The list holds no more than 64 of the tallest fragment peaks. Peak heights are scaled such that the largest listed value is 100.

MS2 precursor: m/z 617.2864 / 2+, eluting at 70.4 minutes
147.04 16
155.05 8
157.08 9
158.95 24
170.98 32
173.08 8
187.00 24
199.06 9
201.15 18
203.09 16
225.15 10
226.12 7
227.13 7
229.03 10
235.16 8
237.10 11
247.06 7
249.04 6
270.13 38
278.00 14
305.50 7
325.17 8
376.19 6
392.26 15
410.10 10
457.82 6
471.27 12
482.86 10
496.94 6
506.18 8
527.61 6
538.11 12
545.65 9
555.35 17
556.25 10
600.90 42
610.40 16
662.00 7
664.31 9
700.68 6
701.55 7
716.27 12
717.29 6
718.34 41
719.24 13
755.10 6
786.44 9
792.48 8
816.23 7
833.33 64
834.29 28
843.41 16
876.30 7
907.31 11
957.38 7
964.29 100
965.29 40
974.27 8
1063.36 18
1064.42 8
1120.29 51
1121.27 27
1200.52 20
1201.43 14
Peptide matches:
1. LGVMDYYNMK [firm]
Chemical formula: C55H84N12O16S2
Calculated monoisotopic mass: 1232.5570 Da
Precursor mass error: +1.0 ppm
Bonds covered: 9 of 9
Source protein: Flotillin-like protein FloA (floA, D6GTG3)
Residues: 293-302
Species: Filifactor alocis
Peak annotations: y1 +K = 147.04, y2 +M = 278.00, y3 +N = 392.26, y4 +Y = 555.35, y5 +Y = 718.34, y6 +D = 833.33, y7 +M = 964.29, y7^2+ = 482.86, y8 +V = 1063.36, y9 +G = 1120.29, b2 +LG = 170.98, b3 +V = 270.13, y4-NH3 = 538.11, y6-NH3 = 816.23, y5 isotope = 719.24, y6 isotope = 834.29, y7 isotope = 965.29, y8 isotope = 1064.42, y9 isotope = 1121.27

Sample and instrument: Organism: Filifactor alocis. Experimental condition: material: cells; medium: fastidious anaerobe agar; time: 3 days; extract: tryptic digest (PreOmics iST). Digestion enzyme: trypsin. Note that the data were acquired on Orbitrap Fusion with HCD fragmentation. Expect fragment mass errors of up to 0.5 m/z.